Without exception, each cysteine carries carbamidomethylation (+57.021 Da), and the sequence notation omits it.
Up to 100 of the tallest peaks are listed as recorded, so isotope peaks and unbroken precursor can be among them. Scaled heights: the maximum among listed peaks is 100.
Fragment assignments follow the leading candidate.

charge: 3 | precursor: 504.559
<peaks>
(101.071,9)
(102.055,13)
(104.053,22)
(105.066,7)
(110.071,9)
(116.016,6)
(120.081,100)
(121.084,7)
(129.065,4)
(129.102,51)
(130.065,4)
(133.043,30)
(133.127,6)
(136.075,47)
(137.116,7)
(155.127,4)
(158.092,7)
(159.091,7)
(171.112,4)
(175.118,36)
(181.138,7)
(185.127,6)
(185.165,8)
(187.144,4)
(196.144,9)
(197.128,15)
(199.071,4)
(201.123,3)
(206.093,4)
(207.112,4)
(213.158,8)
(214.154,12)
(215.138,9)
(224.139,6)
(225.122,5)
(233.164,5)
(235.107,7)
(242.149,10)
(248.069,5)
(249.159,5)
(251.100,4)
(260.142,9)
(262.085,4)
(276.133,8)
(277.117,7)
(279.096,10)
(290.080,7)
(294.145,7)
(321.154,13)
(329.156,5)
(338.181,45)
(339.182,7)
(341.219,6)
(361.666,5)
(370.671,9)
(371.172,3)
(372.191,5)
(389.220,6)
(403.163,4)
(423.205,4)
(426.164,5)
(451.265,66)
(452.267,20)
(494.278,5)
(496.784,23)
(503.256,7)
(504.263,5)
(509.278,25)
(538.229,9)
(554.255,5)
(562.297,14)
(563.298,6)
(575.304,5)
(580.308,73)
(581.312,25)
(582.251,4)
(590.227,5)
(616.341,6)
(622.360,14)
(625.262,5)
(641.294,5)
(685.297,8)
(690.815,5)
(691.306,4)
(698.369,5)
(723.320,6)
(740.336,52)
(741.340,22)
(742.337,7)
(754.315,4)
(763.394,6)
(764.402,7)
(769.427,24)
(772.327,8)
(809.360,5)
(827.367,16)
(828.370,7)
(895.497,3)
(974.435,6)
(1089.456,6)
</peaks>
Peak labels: 175.118 y1, 338.181 y2, 451.265 y3, 580.308 y4, 740.336 y5, 370.671 y5++, 827.367 y6, 974.435 y7, 1089.456 y8, 690.815 y10++, 260.142 b2, 423.205 b3, 538.229 b4, 685.297 b5, 772.327 b6, 158.092 y1-NH3, 321.154 y2-NH3, 562.297 y4-H2O, 361.666 y5-H2O++, 809.360 y6-H2O, 754.315 b6-H2O, 207.112 int(FS-CO), 235.107 int(FS), 248.069 int(SC), 251.100 int(YD-CO), 262.085 int(CE-CO), 279.096 int(YD), 290.080 int(CE), 403.163 int(CEL), 426.164 int(YDF), 554.255 int(KYDF), 102.055 immonium E, 104.053 immonium M, 120.081 immonium F, 133.043 immonium C(cam), 136.075 immonium Y, 121.084 immonium F 13C, 339.182 y2 13C, 371.172 y5++ 13C, 452.267 y3 13C, 563.298 y4-H2O 13C, 581.312 y4 13C, 741.340 y5 13C, 742.337 y5 13C2, 828.370 y6 13C
Peptide: MKYDFSCELYR - secure
Share of listed intensity explained: 63% | Bonds covered: 10 of 10

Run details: The sample is from Homo sapiens. The sample: extract: whole proteome; method: triplex SILAC (light/medium/heavy), basic reversed-phase fractionation, Q Exactive; silac mix: light lenalidomide 1 uM, medium lenalidomide 10 uM, heavy DMSO; fraction: 06. Digested with trypsin. The spectra were recorded with HCD fragmentation.